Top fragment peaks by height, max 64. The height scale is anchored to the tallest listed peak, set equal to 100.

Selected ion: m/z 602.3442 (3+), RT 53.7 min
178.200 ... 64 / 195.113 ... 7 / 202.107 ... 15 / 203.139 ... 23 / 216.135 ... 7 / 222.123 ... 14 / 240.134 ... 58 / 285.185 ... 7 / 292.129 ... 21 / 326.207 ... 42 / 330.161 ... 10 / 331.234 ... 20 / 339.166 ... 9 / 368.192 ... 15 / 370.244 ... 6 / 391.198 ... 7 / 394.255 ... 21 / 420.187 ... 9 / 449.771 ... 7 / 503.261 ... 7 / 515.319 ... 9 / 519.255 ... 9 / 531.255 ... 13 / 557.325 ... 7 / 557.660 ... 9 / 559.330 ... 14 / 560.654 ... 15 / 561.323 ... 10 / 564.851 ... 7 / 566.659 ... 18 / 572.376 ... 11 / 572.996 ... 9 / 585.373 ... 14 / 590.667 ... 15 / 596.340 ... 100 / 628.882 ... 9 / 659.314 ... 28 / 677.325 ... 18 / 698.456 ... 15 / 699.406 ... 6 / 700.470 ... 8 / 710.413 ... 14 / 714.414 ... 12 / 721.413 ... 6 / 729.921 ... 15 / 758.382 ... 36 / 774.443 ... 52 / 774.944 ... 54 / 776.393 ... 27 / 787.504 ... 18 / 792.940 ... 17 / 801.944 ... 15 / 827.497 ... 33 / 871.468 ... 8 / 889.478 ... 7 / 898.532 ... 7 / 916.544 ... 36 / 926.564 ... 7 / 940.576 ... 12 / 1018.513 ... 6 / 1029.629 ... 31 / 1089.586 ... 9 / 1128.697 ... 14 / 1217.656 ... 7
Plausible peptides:
* EKGAYQVLESKLQKLA: 99%
PTMs: none | Chemical formula: C81H137N21O25 | Calculated monoisotopic mass: 1804.0094 Da | Mass error: +0.7 ppm | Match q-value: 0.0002 | Measured neutral mass: 1804.011 Da | Residues the ladder does not order: G3-A4, L12-Q13, L15-A16
Fragment annotation: 596.340 precursor-H2O³⁺, 240.134 b2-H2O, 774.944 y14²⁺ 13C, 774.443 y14²⁺, 916.544 y8, 758.382 b7-H2O, 1029.629 y9, 659.314 b6-H2O, 776.393 b7, 203.139 y2, 394.255 y7²⁺, 292.129 internal YQ, 331.234 y3, 787.504 y7, 677.325 b6, 792.940 b14-H2O²⁺, 801.944 b14²⁺, 368.192 b4-H2O, 710.413 y12²⁺, 1128.697 y10, 559.330 y15³⁺, 531.255 b5-H2O, 572.376 y5, 330.161 b6-H2O²⁺, 628.882 y11²⁺, 420.187 internal GAYQ, 515.319 y9²⁺, 339.166 b6²⁺, 700.470 y6, 871.468 b8-H2O, 898.532 y8-H2O, 216.135 internal SK, 391.198 internal YQV, 564.851 y10²⁺, 889.478 b8, 449.771 y8-H2O²⁺, 370.244 internal KLQ, 1018.513 b9

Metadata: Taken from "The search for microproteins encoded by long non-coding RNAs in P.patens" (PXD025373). Derived from Physcomitrium patens. Enzyme field: none; sample not digested. Which instrument and fragmentation? Q Exactive HF and HCD.